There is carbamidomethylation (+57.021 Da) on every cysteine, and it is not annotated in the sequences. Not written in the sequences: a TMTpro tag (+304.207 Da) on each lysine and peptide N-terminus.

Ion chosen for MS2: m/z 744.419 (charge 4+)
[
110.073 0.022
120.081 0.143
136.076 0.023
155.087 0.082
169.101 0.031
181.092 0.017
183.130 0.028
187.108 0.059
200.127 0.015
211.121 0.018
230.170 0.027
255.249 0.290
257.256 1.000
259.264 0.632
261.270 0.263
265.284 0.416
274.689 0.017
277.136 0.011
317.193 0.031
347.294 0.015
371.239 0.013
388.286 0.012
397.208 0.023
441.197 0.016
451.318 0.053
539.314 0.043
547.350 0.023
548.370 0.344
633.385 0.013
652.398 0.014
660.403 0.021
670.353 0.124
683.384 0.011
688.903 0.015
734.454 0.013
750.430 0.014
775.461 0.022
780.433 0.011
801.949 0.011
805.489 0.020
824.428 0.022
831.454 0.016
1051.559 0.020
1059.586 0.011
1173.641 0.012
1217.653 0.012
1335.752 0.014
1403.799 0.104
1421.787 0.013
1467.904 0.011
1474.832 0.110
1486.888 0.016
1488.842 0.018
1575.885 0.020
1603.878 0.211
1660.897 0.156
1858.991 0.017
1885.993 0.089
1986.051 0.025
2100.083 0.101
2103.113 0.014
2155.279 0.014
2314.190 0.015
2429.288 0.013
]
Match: FSMPGFKAEGPEVDVNLPK 99%
Modifications: only the fixed ones | Calculated mass: 2973.6456 Da | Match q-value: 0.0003 | Neutral mass: 2973.647 Da
Fragment ions:
[
110.073 0.022 <unassigned>
120.081 0.143 <imm F>
136.076 0.023 <unassigned>
155.087 0.082 <unassigned>
169.101 0.031 <unassigned>
181.092 0.017 <unassigned>
183.130 0.028 <unassigned>
187.108 0.059 <unassigned>
200.127 0.015 <unassigned>
211.121 0.018 <unassigned>
230.170 0.027 <unassigned>
255.249 0.290 <unassigned>
257.256 1.000 <unassigned>
259.264 0.632 <unassigned>
261.270 0.263 <unassigned>
265.284 0.416 <unassigned>
274.689 0.017 <y2^2>
277.136 0.011 <unassigned>
317.193 0.031 <unassigned>
347.294 0.015 <unassigned>
371.239 0.013 <unassigned>
388.286 0.012 <unassigned>
397.208 0.023 <unassigned>
441.197 0.016 <int PEVD>
451.318 0.053 <y1>
539.314 0.043 <b2>
547.350 0.023 <unassigned>
548.370 0.344 <y2>
633.385 0.013 <int KAE>
652.398 0.014 <unassigned>
660.403 0.021 <unassigned>
670.353 0.124 <b3>
683.384 0.011 <unassigned>
688.903 0.015 <unassigned>
734.454 0.013 <int PGFK>
750.430 0.014 <unassigned>
775.461 0.022 <unassigned>
780.433 0.011 <unassigned>
801.949 0.011 <unassigned>
805.489 0.020 <int PGFKA>
824.428 0.022 <b5>
831.454 0.016 <unassigned>
1051.559 0.020 <unassigned>
1059.586 0.011 <unassigned>
1173.641 0.012 <unassigned>
1217.653 0.012 <unassigned>
1335.752 0.014 <unassigned>
1403.799 0.104 <b7>
1421.787 0.013 <unassigned>
1467.904 0.011 <unassigned>
1474.832 0.110 <b8>
1486.888 0.016 <unassigned>
1488.842 0.018 <unassigned>
1575.885 0.020 <a9>
1603.878 0.211 <b9>
1660.897 0.156 <b10>
1858.991 0.017 <unassigned>
1885.993 0.089 <unassigned>
1986.051 0.025 <b13>
2100.083 0.101 <unassigned>
2103.113 0.014 <unassigned>
2155.279 0.014 <unassigned>
2314.190 0.015 <b16>
2429.288 0.013 <unassigned>
]

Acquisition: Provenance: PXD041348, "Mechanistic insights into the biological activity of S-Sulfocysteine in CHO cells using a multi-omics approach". The sample was obtained from Cricetulus griseus. Experimental condition: run type: fraction series; strain: CHO-K1 GS; material: cells; extract: tryptic peptides, high pH reversed-phase fraction; fraction: fraction 4. The digestion used trypsin. The mass spectrometer was timsTOF Pro.